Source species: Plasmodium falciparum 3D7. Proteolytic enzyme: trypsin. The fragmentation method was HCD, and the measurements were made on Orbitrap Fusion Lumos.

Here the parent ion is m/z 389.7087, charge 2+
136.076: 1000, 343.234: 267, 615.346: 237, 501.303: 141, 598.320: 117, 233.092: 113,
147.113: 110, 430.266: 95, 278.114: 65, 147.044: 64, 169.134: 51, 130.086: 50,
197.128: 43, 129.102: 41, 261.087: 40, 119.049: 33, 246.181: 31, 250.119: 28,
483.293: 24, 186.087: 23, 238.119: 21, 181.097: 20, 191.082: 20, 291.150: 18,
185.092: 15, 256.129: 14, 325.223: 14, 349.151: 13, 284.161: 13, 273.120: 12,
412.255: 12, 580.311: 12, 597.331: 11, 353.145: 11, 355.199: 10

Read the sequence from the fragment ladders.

The neutral mass calculated from the precursor m/z 389.7087 and charge 2+ is 777.403 Da.

y series, reading in from the C-terminus, initial value water plus a proton (19.018):
y1 147.113: +128.095 = K
y2 246.181: +99.068 = V
y3 343.234: +97.053 = P
y4 430.266: +87.032 = S
y5 501.303: +71.037 = A
y6 615.346: +114.043 = N
MH+ - last y ion: 163.06 = Y

Here is the b series, read from the N-terminus and starting from a proton (1.007):
b2 278.114: +277.107 = a gap, perhaps N + Y
b3 349.151: +71.037 = A

For the matched peptide, YNASPVK, the calculated mass is 777.402 Da.

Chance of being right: 0.99
Ion assignments: y1-H2O = 129.102 | y1-NH3 = 130.086 | imm(Y) = 136.076 | y1 = 147.113 | internal-PV-CO = 169.134 | internal-SP = 185.092 | internal-NA = 186.087 | internal-PV = 197.128 | internal-ASP-H2O = 238.119 | y2 = 246.181 | a2 = 250.119 | internal-ASP = 256.129 | b2-NH3 = 261.087 | internal-NAS = 273.120 | b2 = 278.114 | internal-SPV = 284.161 | y3-H2O = 325.223 | y3 = 343.234 | b3 = 349.151 | internal-ASPV = 355.199 | y4-H2O = 412.255 | y4 = 430.266 | y5-H2O = 483.293 | y5 = 501.303 | y6-H2O = 597.331 | y6-NH3 = 598.320 | y6 = 615.346